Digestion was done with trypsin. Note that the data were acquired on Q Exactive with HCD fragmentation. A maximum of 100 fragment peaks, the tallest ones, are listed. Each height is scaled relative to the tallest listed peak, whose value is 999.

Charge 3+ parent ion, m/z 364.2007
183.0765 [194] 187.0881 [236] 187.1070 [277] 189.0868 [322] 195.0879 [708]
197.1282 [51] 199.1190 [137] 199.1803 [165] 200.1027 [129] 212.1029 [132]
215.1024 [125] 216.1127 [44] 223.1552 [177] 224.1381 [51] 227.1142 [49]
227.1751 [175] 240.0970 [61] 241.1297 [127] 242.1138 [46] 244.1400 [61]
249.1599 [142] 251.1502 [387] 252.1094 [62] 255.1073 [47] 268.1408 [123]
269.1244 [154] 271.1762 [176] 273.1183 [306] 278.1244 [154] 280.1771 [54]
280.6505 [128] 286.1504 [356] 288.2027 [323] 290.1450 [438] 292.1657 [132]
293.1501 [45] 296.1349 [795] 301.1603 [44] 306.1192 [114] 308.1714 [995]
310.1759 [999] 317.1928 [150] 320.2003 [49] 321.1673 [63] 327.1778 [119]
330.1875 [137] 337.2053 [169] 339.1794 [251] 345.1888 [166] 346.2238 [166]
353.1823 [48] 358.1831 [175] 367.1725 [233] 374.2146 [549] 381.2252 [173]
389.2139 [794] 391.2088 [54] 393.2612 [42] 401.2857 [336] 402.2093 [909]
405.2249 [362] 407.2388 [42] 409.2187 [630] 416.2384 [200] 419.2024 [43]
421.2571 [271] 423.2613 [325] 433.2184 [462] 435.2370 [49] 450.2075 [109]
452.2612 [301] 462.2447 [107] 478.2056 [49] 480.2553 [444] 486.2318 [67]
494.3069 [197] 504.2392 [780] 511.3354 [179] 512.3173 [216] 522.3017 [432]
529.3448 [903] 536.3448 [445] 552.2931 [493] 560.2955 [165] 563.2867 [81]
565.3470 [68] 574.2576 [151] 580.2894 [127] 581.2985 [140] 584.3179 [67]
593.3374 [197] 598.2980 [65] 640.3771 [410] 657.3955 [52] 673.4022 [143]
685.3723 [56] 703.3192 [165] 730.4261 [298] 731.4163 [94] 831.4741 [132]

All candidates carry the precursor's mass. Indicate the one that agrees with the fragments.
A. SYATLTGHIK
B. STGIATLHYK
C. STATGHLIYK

C
b and y ions matched: 0 for A, 3 for B and 11 for C.

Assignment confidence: 99%
Fragment annotation: 310.1759: y2, 536.3448: y4, 423.2613: y3, 189.0868: b2, 730.4261: y6, 416.2384: y7(2+), 337.2053: y5(2+), 269.1244: b6-H2O(2+), 278.1244: b6(2+), 673.4022: y5, 831.4741: y7, 292.1657: y2-H2O, 391.2088: b8(2+), 242.1138: b3-H2O, 293.1501: y2-NH3, 407.2388: y7-H2O(2+)
Probable second peptide in the scan: RSTGWDVDR/3 at m/z 364.51, with 244.1400: b2, 290.1450: y2, 345.1888: b3, 389.2139: y3, 402.2093: b4, 504.2392: y4, 703.3192: b6